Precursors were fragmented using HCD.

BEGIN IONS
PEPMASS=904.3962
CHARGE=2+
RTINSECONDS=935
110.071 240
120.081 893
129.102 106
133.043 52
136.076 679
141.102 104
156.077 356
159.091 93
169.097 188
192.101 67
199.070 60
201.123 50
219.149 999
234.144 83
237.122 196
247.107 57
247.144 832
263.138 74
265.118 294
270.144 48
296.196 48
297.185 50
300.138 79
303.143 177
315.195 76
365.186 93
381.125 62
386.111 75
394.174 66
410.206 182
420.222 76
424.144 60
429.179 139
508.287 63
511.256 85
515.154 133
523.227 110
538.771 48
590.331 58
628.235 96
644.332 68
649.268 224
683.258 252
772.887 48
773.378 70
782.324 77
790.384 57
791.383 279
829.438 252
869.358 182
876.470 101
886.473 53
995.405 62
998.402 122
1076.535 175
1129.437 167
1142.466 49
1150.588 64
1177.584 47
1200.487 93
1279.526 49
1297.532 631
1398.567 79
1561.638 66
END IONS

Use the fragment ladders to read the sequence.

The precursor ion (m/z 904.3962, charge 2+) has a neutral mass of 1806.778 Da.

y series, reading in from the C-terminus, initial value water plus a proton (19.018):
y1 156.077: +137.059 = H
y2 303.143: +147.066 = F
y4 523.227: +220.084 = a gap consistent with G + Y
y5 683.258: +160.031 = C(+57.02)
y6 782.324: +99.066 = V
y7 869.358: +87.034 = S
y8 998.402: +129.044 = E
y9 1129.437: +131.035 = M
y10 1200.487: +71.050 = A
y11 1297.532: +97.045 = P
y12 1398.567: +101.035 = T
y13 1561.638: +163.071 = Y
Delta (MH+ - last y): 246.15 = a gap consistent with F + V

b series (read from the N-terminus; start 1.007, a proton):
b2 247.144: +246.137 = a gap consistent with F + V
b3 410.206: +163.062 = Y
b4 511.256: +101.050 = T

Together the steps give (246.137 Da)YTPAMESVC(+57.02)(220.084 Da)FH, with each open stretch written as its mass.

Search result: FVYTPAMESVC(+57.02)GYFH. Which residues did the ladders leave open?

FV accounts for the 246.137 gap (calc. 246.137).
GY accounts for the 220.084 gap (calc. 220.085).
Total: 1806.775 Da calculated, 1806.778 Da from the precursor.

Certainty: 99%
Matched peaks: imm. H = 110.071 | imm. F = 120.081 | imm. C(cam) = 133.043 | imm. Y = 136.076 | internal PA-CO = 141.102 | y1 = 156.077 | internal PA = 169.097 | a2 = 219.149 | internal YT-CO = 237.122 | internal YT-H2O = 247.107 | b2 = 247.144 | internal VY = 263.138 | internal YT = 265.118 | internal TPA = 270.144 | internal PAM = 300.138 | y2 = 303.143 | b3 = 410.206 | internal PAME = 429.179 | b4 = 511.256 | y4 = 523.227 | y11²⁺ = 649.268 | y5 = 683.258 | y6 = 782.324 | y7 = 869.358 | y8 = 998.402 | y9 = 1129.437 | y10 = 1200.487 | y11-H2O = 1279.526 | y11 = 1297.532 | y12 = 1398.567 | y13 = 1561.638